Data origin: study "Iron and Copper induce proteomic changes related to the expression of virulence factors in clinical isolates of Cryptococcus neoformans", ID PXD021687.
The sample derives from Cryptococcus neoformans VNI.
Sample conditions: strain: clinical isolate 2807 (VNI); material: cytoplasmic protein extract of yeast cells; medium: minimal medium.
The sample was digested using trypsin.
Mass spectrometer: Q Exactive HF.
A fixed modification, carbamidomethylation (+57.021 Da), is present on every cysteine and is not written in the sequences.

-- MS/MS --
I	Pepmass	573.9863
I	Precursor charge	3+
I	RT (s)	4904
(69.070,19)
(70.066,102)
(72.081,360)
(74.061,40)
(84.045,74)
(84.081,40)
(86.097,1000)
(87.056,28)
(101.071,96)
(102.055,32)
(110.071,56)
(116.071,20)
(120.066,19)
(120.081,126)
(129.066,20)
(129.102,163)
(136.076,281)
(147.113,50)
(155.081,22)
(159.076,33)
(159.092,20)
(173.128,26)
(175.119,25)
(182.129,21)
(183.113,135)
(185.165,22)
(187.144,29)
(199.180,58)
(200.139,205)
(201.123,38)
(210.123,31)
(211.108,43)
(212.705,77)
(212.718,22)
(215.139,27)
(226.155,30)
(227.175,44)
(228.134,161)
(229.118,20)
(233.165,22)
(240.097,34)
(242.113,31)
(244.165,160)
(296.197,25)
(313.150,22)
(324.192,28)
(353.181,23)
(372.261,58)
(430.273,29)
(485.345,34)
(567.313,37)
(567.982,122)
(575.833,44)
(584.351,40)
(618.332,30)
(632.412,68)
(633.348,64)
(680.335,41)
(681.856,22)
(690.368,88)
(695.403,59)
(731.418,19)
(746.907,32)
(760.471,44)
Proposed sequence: QVINDGAYVQFLKPK
Conf.: confident, 99%
Modified residues: none
Elemental formula: C80H126N20O22
Calculated monoisotopic mass: 1718.9356 Da
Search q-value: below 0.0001
Source protein: Large subunit ribosomal protein L10-like (CNAG_03739, J9VKV8)
Neutral mass: 1718.937 Da
Order not fixed by the main ion series: Q1-V2, G6-Y8
Interpreted peaks:
imm L/I	86.097
imm V	72.081
imm Y	136.076
a2	200.139
y1-H2O	129.102
b2	228.134
y2	244.165
imm F	120.081
precursor-H2O^3	567.982
imm P	70.066
a1	101.071
y12^2	690.368
imm Q-NH3	84.045
y5	632.412
y11^2	633.348
y3	372.261
y1	147.113
y10^2	575.833
y6	760.471
b2-NH3	211.108
b7-H2O	680.335
imm K-NH3	84.081
y1^2	74.061
y4	485.345
y13^2	746.907
b2-H2O	210.123
y2-H2O	226.155
y7^2	430.273
imm N	87.056
b3-NH3	324.192
y12-NH3^2	681.856
int. GA	129.066